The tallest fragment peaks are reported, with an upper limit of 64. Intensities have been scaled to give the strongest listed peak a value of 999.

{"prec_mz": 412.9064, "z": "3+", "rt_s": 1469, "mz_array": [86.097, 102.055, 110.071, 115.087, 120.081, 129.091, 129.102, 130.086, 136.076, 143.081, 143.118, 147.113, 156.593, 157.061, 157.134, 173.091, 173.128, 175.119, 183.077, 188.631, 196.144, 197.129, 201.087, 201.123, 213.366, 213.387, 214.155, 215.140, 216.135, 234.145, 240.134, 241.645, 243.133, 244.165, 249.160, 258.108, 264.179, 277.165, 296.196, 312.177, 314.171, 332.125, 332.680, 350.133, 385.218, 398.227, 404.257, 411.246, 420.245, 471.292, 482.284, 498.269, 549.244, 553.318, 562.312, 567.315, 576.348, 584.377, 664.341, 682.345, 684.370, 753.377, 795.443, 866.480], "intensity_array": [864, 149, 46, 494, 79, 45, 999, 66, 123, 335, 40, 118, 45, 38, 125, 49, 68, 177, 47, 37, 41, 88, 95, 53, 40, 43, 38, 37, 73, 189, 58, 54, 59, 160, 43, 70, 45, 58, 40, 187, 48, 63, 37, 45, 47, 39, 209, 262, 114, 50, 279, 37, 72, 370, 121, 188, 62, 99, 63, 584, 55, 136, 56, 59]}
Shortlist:
#1 IKEALEAAVHR | very strong
PTMs: none; Theoretical neutral mass: 1235.6986 Da; Share of listed intensity explained: 35%; Bond coverage: 9 of 10; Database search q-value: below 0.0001; Neutral mass: 1235.697 Da; Residues whose order the peaks leave open: L5-E6
Interpreted peaks: immonium L/I at 86.097, immonium E at 102.055, immonium H at 110.071, y2++ at 156.593, y1+ at 175.119, y4++ at 241.645, y5++ at 277.165, y2+ at 312.177, EAL internal at 314.171, y6-H2O++ at 332.680, y7++ at 398.227, y3+ at 411.246, y4+ at 482.284, y9++ at 498.269, y5+ at 553.318, y10++ at 562.312, y6-H2O+ at 664.341, y7+ at 795.443, y8+ at 866.480

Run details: The sample analysed here came from Maribacter sp. MAR_2009_72. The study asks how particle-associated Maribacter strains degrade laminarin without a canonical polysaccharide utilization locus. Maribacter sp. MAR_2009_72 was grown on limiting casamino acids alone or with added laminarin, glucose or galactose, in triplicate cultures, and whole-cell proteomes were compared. Digest: trypsin. Instrument = Q Exactive HF; fragmentation = HCD.